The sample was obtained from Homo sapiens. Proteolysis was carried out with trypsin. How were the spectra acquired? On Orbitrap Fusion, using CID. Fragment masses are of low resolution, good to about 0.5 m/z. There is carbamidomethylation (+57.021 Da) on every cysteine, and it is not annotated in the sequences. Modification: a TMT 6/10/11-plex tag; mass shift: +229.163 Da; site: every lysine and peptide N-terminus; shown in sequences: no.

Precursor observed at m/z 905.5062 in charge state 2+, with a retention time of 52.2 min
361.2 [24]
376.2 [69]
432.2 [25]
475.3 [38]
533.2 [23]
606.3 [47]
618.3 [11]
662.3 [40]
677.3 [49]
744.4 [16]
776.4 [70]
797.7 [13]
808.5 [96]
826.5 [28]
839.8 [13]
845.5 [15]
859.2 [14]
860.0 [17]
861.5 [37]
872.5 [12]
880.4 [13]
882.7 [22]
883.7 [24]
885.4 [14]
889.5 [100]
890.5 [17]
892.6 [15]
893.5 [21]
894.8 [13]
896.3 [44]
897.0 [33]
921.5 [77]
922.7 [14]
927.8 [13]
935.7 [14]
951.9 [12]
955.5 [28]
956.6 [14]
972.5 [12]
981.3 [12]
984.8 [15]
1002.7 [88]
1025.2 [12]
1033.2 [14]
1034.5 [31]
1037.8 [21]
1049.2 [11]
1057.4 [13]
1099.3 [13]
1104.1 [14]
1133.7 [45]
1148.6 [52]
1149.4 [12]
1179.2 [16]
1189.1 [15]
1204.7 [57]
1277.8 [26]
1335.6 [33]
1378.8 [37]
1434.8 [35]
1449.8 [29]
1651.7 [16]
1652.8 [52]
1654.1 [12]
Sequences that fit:
1. MATENIIMAMVK	secure, 99%
Modifications: only the fixed ones | Theoretical neutral mass: 1808.9968 Da | Share of listed intensity explained: 64% | Backbone bonds with an ion: 11 of 11 | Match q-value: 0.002 | Protein: Adenylosuccinate lyase (ADSL, P30566) | Residues: 380-391 | Species: Homo sapiens | Specificity: one end was not made by the enzyme | Residues the ladder does not order: none
Assignments:
361.2 → b1
376.2 → y1
432.2 → b2
475.3 → y2
533.2 → b3
606.3 → y3
662.3 → b4
677.3 → y4
776.4 → b5
808.5 → y5
872.5 → b6-NH3
889.5 → b6
890.5 → b6 M+1
896.3 → p-H2O++
921.5 → y6
1002.7 → b7
1034.5 → y7
1133.7 → b8
1148.6 → y8
1149.4 → y8 M+1
1204.7 → b9
1277.8 → y9
1335.6 → b10
1378.8 → y10
1434.8 → b11
1449.8 → y11